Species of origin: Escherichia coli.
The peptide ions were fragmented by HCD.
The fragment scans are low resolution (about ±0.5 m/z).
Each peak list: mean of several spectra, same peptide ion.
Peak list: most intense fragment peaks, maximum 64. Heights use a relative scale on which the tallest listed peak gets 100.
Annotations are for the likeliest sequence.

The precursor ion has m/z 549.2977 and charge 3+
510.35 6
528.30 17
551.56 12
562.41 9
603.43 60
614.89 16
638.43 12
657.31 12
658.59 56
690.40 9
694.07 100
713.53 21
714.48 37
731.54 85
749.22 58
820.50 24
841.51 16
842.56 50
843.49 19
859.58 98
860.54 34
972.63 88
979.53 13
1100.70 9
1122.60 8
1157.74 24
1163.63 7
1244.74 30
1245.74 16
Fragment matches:
528.30: b6-18
603.43: y5
657.31: b7-17
658.59: y12(2+)
694.07: y13(2+)
713.53: y6-18
714.48: y6-17
731.54: y6
841.51: y7-18
859.58: y7
860.54: y7 isotope
972.63: y8
1100.70: y9
1157.74: y10
1244.74: y11
1245.74: y11 isotope
Peptide call: MQAASGQLQQSHLL(+6.02)K (prob. 99%)
Modified residues: a heavy SILAC label on L14 | Molecular formula: C63[13C]6H118N22O22S | Calculated monoisotopic mass: 1644.8713 Da | Cleavages seen: 9 of 14 | Taxon: Escherichia coli